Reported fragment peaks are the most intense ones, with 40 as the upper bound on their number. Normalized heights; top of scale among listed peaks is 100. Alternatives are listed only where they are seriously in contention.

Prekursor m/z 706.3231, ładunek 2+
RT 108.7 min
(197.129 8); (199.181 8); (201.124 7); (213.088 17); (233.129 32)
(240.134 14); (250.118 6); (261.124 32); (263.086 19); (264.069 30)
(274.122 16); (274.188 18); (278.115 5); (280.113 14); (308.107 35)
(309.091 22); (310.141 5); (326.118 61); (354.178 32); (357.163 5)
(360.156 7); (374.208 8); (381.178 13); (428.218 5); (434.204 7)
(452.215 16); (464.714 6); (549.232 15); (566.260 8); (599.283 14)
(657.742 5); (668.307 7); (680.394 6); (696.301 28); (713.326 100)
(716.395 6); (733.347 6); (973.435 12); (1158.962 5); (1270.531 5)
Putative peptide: FPDPAANPYLC[Carbamidomethyl]F (90%)
Modifications: carbamidomethylation on C11
Molecular formula: C67H90N14O18S
Calculated monoisotopic mass: 1410.6278 Da
Precursor mass error: +2.7 ppm
Bond coverage: 5 of 11
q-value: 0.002
Matched peaks: [(713.326, "b7"), (326.118, "y2"), (308.107, "y2-H2O"), (354.178, "internal PAAN"), (696.301, "b7-NH3"), (452.215, "internal PDPAA"), (599.283, "b6"), (240.134, "internal PAA"), (381.178, "internal PDPA"), (973.435, "b9"), (374.208, "internal PYL"), (566.260, "internal PDPAAN"), (360.156, "b3"), (310.141, "internal PDP")]

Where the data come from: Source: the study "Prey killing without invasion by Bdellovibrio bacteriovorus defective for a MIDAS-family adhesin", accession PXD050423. Sample conditions: organism: Escherichia coli prey with Bdellovibrio bacteriovorus predator; strain: B. bacteriovorus HD100 Δbd0875 on E. coli S17-1; material: empty bdelloplasts enriched by Percoll gradient; genotype: predator deletion of bd0875 (MIDAS adhesin). Proteolysis was carried out with trypsin. Instrument: Q Exactive, HCD.